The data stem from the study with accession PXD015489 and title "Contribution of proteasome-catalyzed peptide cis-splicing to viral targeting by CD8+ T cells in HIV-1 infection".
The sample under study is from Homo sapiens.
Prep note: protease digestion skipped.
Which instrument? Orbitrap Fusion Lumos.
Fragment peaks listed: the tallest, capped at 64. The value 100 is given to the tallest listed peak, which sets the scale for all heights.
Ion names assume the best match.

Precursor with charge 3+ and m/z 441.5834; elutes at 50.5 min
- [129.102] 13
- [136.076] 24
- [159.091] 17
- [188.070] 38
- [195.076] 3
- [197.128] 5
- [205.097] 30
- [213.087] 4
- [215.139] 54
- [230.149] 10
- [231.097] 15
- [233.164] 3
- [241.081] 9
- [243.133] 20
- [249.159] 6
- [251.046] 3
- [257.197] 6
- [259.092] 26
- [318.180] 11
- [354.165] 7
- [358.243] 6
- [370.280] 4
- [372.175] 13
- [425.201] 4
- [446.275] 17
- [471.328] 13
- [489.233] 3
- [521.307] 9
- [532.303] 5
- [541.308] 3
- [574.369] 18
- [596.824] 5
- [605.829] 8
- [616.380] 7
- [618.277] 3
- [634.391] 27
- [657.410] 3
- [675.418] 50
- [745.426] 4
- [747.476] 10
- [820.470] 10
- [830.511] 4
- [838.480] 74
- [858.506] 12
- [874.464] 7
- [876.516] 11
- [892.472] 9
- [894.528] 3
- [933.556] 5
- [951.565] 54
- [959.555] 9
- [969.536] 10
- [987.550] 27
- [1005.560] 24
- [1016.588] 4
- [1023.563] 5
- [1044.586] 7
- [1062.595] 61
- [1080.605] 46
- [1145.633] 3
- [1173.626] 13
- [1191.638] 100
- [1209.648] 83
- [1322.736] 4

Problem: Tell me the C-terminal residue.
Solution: W = tryptophan.

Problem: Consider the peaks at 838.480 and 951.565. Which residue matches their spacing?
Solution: The interval measures 113.085 and matches leucine or isoleucine (L/I), residue mass 113.084.

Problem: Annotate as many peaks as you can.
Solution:
136.076 imm(Y)
159.091 imm(W)
205.097 y1
215.139 a2
230.149 internal TK
231.097 internal EE-CO
241.081 internal EE-H2O
243.133 b2
257.197 internal KK
259.092 internal EE
318.180 y2
354.165 b3-H2O
358.243 internal TKK
370.280 internal KKL
372.175 b3
446.275 y3
471.328 internal TKKL
521.307 internal YTKK
574.369 y4
657.410 y5-H2O
675.418 y5
820.470 y6-H2O
838.480 y6
933.556 y7-H2O
951.565 y7
987.550 b8-H2O
1005.560 b8
1062.595 y8-H2O
1080.605 y8
1191.638 y9-H2O
1209.648 y9
1322.736 prec

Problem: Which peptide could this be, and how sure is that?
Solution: LEELYTKKLW
Match probability: 99%

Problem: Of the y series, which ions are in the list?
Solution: y1, y2, y3, y4, y5, y6, y7, y8 and y9.